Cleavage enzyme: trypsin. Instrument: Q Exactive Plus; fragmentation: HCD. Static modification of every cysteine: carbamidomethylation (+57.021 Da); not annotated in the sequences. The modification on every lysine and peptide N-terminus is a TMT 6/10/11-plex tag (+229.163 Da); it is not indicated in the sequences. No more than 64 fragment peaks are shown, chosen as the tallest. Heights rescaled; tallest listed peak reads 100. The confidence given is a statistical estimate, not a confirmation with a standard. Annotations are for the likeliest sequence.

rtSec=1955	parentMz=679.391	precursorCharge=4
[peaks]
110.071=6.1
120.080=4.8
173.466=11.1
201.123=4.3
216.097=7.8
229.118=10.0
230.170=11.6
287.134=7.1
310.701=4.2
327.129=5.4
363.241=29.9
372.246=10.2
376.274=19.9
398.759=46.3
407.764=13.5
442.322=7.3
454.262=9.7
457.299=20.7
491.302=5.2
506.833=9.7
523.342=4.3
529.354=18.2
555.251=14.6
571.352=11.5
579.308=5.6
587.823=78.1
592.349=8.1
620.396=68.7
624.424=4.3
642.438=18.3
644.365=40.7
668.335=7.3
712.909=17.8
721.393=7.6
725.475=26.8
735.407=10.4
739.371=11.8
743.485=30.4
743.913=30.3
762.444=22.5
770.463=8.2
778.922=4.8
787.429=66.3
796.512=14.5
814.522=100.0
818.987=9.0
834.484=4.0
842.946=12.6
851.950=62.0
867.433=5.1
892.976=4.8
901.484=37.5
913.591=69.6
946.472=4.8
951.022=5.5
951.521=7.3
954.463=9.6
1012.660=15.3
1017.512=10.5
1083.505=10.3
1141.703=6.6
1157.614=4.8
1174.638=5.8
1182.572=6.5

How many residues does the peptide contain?
21 residues in total.

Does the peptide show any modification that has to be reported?
No modifications to list.

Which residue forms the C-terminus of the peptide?
K (lysine).

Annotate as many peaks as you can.
376.27  y1
523.34  y2
620.40  y3
310.70  y3++
1174.64  y8
587.82  y8++
644.37  y9++
743.91  y11++
787.43  y12++
851.95  y13++
901.48  y14++
951.02  y15++
442.32  b2
529.35  b3
642.44  b4
743.49  b5
814.52  b6
913.59  b7
1012.66  b8
1141.70  b9
1157.61  y8-NH3
579.31  y8-NH3++
735.41  y11-NH3++
778.92  y12-NH3++
842.95  y13-H2O++
892.98  y14-NH3++
624.42  b4-H2O
725.48  b5-H2O
796.51  b6-H2O
201.12  internal SI
216.10  internal SQ
229.12  internal VE
287.13  internal SQA
555.25  internal PGRED
120.08  imm F
230.17  cleaved tag
951.52  y15++ isotope

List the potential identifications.
LVSITAVVESQALPGREDPFK
Certainty: secure, 99%

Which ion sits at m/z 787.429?
The m/z 787.429 peak is y12++, meaning the last 12 residues (SQALPGREDPFK), charge 2+.